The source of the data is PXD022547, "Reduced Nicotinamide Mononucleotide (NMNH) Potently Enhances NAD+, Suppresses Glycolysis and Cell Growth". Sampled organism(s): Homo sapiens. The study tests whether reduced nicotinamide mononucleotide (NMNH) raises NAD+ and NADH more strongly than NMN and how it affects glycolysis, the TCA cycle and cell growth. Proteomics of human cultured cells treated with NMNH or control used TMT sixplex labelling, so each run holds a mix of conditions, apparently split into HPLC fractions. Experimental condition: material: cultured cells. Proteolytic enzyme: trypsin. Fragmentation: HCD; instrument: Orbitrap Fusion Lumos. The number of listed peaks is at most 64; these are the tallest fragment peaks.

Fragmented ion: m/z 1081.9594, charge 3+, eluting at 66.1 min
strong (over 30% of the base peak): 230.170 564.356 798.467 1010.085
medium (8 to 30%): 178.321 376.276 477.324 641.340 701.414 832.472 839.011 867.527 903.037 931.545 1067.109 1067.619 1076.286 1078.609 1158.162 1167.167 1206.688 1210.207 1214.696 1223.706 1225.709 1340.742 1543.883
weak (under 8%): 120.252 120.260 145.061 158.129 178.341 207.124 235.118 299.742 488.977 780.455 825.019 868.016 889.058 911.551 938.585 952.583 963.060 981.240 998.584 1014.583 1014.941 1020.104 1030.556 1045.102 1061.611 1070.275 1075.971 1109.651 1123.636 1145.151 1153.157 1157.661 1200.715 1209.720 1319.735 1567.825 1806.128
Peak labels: [(798.467, "y5+"), (230.170, "cleaved tag"), (1010.085, "b16++"), (564.356, "y3+"), (1225.709, "y10+"), (1067.619, "b18++ M+1"), (1076.286, "precursor-NH3+++"), (839.011, "b12++"), (903.037, "b14++"), (376.276, "y1+"), (1167.167, "b20++"), (832.472, "b6+"), (701.414, "y4+"), (477.324, "y2+"), (1158.162, "b20-H2O++"), (1223.706, "b21++"), (931.545, "b7+"), (1340.742, "y11+"), (1214.696, "b21-H2O++"), (867.527, "b13++"), (1078.609, "b8+"), (1067.109, "b18++"), (963.060, "y15++"), (235.118, "internal-PH"), (998.584, "y7+"), (911.551, "y6+"), (780.455, "y5-H2O+"), (207.124, "internal-PH-CO")]
Peptide: TTTGNK[TMT6plex]VFGALK[TMT6plex]GAVDGGLSIPHSTK[TMT6plex] (confident)
Modifications: a TMT 6/10/11-plex tag on K6, a TMT 6/10/11-plex tag on K12 and a TMT 6/10/11-plex tag on K26 | Molecular formula: C136[13C]12H246N35[15N]3O42 | Precursor mass error: -1.0 ppm | Backbone bonds with an ion: 17 of 25 | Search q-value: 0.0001 | Protein match: Large ribosomal subunit protein uL18 (RPL5, P46777) | Species: Homo sapiens | Observed mass: 3242.856 Da | Order taken from the database: T1-K6, G9-L11